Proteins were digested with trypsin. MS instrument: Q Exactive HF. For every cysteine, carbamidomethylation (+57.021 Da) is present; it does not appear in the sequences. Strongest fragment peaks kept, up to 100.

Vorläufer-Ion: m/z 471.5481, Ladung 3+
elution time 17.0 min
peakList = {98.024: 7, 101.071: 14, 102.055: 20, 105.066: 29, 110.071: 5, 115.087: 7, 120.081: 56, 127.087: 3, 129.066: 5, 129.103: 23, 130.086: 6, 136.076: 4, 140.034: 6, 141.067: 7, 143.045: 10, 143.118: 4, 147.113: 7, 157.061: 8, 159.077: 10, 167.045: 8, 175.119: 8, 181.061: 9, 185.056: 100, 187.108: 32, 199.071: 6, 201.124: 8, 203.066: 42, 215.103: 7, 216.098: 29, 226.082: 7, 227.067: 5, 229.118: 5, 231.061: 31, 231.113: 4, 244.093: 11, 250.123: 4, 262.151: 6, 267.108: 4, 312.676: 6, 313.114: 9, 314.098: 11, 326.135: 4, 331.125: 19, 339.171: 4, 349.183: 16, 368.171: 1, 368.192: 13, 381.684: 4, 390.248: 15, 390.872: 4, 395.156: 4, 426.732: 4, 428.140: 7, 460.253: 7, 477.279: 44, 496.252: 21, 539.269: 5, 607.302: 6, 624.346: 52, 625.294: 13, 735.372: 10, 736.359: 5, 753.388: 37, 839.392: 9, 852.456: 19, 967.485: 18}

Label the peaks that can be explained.
147.113 [y1 +K]; 390.248 [y3 +SR]; 477.279 [y4 +S]; 624.346 [y5 +F]; 312.676 [y5++]; 753.388 [y6 +E]; 852.456 [y7 +V]; 426.732 [y7++]; 967.485 [y8 +D]; 231.061 [b2 +DD]; 129.103 [y1-H2O]; 130.086 [y1-NH3]; 460.253 [y4-NH3]; 735.372 [y6-H2O]; 736.359 [y6-NH3]; 368.192 [y6-H2O++]; 539.269 [y9-H2O++]; 428.140 [b4-H2O]; 203.066 [a2]; 187.108 [int. DV-CO]; 201.124 [int. VE-CO]; 215.103 [int. DV]; 216.098 [int. SQ]; 229.118 [int. VE]; 244.093 [int. QD]; 313.114 [int. DSQ-H2O]; 331.125 [int. DSQ]; 101.071 [imm Q]; 102.055 [imm E]; 120.081 [imm F]

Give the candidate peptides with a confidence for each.
DDSQDVEFSSRK, probability 99%

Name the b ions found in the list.
b2.

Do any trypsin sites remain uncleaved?
After R11; 1 in total.

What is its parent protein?
Dentin matrix acidic phosphoprotein 1 (Dmp1, P98193, Rattus norvegicus), residues 234 to 245.

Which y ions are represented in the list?
y1, y3, y4, y5, y6, y7 and y8.